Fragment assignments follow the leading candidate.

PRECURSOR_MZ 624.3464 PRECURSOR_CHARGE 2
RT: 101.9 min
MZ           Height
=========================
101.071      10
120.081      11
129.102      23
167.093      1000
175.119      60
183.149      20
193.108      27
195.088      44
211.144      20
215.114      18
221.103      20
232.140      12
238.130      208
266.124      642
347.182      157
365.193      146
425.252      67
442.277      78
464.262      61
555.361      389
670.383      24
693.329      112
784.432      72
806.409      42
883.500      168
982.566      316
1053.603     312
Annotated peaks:
- a1, 167.09
- b2, 266.12
- y5, 555.36
- y9, 982.57
- y10, 1053.60
- a2, 238.13
- y8, 883.50
- b3-H2O, 347.18
- b3, 365.19
- b6, 693.33
- y4, 442.28
- y7, 784.43
- y4-NH3, 425.25
- b4, 464.26
- y1, 175.12
- b1, 195.09
- b7, 806.41
- y6, 670.38
- LP internal, 211.14
- LP-CO internal, 183.15
- y2-NH3, 215.11
- y2, 232.14
Peptide: [Carbamidomethyl]-HAVVNDLPLGR
ID confidence: 50%
Other candidates: H[Carbamidomethyl]AVVNDLPLGR (prob. 40%)
Too few site-determining ions to place the modification firmly.
Protein match: 26 kDa antigen (F7218_02555, Q93SI8)
Protein positions: 137-147

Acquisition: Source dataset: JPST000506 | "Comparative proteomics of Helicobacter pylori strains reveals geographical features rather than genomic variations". Experimental condition: organism: Helicobacter pylori. The proteins underwent trypsin digestion.